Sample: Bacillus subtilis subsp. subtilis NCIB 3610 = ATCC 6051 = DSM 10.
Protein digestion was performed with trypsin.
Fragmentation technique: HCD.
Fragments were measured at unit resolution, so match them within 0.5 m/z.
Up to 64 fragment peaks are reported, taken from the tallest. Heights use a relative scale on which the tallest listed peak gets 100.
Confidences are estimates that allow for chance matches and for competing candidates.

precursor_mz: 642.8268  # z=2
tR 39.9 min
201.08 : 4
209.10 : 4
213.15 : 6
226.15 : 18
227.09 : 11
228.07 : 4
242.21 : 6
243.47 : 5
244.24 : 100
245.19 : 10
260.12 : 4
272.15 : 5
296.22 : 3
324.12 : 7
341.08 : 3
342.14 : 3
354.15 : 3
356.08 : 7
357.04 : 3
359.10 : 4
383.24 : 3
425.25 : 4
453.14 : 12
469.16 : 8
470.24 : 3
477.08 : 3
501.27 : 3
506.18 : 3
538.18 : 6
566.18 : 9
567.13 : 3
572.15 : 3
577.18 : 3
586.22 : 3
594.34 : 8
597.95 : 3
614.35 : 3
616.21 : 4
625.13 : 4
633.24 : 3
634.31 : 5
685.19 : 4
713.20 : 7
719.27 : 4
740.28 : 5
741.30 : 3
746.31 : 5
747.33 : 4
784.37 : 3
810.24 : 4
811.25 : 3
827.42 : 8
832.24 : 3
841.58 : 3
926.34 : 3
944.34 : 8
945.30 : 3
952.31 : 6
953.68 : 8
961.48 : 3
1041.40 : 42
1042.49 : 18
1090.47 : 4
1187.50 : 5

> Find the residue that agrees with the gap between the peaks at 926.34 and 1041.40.
A gap of 115.06 fits aspartate (D), residue mass 115.03.

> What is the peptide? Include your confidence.
PPEELFNVDPK
Est. probability: 0.99
Alternative assignments: none found

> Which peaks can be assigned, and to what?
244.24 (y(2)) | 1041.40 (b(9)) | 1042.49 (b(9)+i) | 226.15 (y(2)-H2O) | 453.14 (b(4)) | 566.18 (b(5)) | 594.34 (y(10)(2+)) | 827.42 (b(7)) | 713.20 (b(6)) | 324.12 (b(3)) | 538.18 (a(5)) | 1187.50 (y(10)) | 719.27 (y(6)) | 359.10 (y(3)) | 1090.47 (y(9)) | 810.24 (b(7)-NH3) | 926.34 (b(8)) | 567.13 (b(5)+i) | 341.08 (y(3)-H2O) | 572.15 (y(5)) | 961.48 (y(8))

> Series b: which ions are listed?
b3, b4, b5, b6, b7, b8 and b9.

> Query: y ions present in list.
y2, y3, y5, y6, y8, y9 and y10.

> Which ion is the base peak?
m/z 244.24 is identified as y(2), representing the last 2 residues (PK), charge 1+.